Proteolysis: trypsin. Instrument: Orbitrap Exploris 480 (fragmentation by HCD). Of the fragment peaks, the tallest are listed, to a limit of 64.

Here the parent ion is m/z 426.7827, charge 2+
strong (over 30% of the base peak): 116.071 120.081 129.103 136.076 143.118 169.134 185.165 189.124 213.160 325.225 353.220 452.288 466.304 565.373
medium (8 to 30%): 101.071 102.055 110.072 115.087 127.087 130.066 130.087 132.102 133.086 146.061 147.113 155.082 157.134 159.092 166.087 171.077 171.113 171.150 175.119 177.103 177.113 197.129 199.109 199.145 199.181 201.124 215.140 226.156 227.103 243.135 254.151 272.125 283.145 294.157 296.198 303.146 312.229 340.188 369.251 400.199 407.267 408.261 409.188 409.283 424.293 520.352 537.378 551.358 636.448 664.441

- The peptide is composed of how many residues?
  The peptide is 9 residues long.

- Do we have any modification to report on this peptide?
  Nope.

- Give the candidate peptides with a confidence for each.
  LGAPLIVVA (confidence 95%)

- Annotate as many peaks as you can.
  - y(2) +VA, 189.124
- b(2) +LG, 171.113
- b(5) +APL, 452.288
- b(6) +I, 565.373
- b(7) +V, 664.441
- a(2), 143.118
- a(5), 424.293
- a(6), 537.378
- a(7), 636.448
- int. IVV, 312.229

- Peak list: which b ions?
  b2, b5, b6 and b7.

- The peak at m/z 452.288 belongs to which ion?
  The ion observed at m/z 452.288 is b(5). It represents the first 5 residues (LGAPL), charge 1+.